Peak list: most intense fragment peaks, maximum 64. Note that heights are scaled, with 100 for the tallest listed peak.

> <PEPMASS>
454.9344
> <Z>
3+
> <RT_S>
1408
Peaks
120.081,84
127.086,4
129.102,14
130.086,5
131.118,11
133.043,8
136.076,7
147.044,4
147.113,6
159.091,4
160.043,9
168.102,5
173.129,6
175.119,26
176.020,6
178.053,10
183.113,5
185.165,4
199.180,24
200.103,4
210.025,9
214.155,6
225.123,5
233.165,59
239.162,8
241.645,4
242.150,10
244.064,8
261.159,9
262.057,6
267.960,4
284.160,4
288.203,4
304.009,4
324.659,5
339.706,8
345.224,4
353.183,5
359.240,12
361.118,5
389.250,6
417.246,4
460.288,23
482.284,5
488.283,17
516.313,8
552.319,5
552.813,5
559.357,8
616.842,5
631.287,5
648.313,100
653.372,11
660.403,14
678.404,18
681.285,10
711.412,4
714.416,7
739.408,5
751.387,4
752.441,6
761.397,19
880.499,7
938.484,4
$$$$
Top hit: LQQIQVHVLER [99%]
Mods: none
Molecular formula: C60H103N19O17
Precursor error: +2.5 ppm
Source protein: Ovochymase-1 (OVCH1, Q7RTY7)
Taxon: Homo sapiens
Order taken from the database: L1-Q2, Q3-I4, L9-E10
What each peak is: 175.119: y1 +R, 417.246: y3 +LE, 516.313: y4 +V, 653.372: y5 +H, 752.441: y6 +V, 880.499: y7 +Q, 242.150: b2 +LQ, 552.319: y9-H2O^2+, 552.813: y9-NH3^2+, 616.842: y10-NH3^2+, 225.123: b2-NH3, 353.183: b3-NH3, 214.155: a2

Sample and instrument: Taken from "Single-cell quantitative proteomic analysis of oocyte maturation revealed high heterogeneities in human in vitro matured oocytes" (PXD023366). Source organism: Homo sapiens. Experimental condition: material: oocyte (single cell); time: germinal vesicle stage; treatment: none (immature). Proteins were digested with trypsin. Tandem mass spectra were obtained on Q Exactive HF by means of HCD fragmentation.